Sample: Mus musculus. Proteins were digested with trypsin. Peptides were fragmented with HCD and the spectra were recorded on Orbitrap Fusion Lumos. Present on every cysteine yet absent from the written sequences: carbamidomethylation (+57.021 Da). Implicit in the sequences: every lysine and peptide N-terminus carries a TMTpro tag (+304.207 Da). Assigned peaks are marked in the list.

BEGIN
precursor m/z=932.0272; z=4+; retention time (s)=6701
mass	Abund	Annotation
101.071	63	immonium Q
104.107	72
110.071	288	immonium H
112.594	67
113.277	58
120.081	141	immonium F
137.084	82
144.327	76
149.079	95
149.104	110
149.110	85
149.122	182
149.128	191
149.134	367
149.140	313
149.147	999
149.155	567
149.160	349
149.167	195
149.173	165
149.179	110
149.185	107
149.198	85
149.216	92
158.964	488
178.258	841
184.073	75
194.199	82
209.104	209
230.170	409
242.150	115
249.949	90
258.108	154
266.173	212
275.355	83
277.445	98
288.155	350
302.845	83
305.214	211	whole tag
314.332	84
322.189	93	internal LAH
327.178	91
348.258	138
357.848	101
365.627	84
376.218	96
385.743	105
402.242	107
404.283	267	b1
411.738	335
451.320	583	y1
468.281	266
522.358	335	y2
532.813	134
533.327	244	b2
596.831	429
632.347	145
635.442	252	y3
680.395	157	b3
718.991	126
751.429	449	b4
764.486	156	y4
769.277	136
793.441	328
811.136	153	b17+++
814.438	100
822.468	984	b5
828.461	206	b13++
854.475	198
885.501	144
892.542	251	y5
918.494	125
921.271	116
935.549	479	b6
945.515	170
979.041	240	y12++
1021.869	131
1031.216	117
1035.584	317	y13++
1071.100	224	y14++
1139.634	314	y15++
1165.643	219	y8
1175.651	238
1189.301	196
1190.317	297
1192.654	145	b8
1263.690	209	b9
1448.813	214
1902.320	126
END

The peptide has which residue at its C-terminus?
Residue: lysine (K).

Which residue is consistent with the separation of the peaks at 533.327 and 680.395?
It works out to 147.068, which fits phenylalanine (F) (residue mass 147.068).

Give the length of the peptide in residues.
26 residues in total.

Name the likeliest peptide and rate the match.
VEFAALQEALAHALTEKEGTDQELAK (high)

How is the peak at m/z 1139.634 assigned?
You are looking at y15++ at m/z 1139.634, which corresponds to the last 15 residues (HALTEKEGTDQELAK), charge 2+.